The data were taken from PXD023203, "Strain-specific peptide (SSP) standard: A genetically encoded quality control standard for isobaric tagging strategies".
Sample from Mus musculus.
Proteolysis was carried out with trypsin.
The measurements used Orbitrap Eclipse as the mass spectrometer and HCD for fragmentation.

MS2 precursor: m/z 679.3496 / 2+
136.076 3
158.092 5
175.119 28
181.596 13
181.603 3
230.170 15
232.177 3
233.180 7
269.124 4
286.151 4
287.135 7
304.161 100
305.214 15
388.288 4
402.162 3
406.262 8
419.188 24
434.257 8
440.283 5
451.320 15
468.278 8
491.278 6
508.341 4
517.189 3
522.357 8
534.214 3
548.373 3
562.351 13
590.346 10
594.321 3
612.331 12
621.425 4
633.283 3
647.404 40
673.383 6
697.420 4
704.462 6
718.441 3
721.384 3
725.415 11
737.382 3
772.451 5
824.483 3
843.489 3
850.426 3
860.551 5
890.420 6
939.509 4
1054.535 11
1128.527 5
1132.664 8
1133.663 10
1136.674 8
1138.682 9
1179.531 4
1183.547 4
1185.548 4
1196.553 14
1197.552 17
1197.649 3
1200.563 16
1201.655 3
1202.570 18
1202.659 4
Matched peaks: 175.119 y1 +R, 304.161 y2 +E, 419.188 y3 +D, 534.214 y4 +D, 633.283 y5 +V, 890.420 y8 +GSI, 468.278 b1 +(tmtpro)-Y, 612.331 b3 +GS, 725.415 b4 +I, 824.483 b5 +V, 939.509 b6 +D, 1054.535 b7 +D, 158.092 y1-NH3, 286.151 y2-H2O, 287.135 y2-NH3, 402.162 y3-NH3, 517.189 y4-NH3, 594.321 b3-H2O, 440.283 a1, 697.420 a4, 136.076 imm. Y, 305.214 cleaved tag
Best hit: (tmtpro)-YGSIVDDER
Est. probability: 99%
Also possible: nothing close
Molecular formula: C52[13C]7H93N13[15N]2O21
Mass error: +0.0 ppm
Cleavages seen: 7 of 8
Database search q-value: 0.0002
From protein: Ras GTPase-activating-like protein IQGAP2 (Iqgap2, Q3UQ44)
Observed mass: 1356.685 Da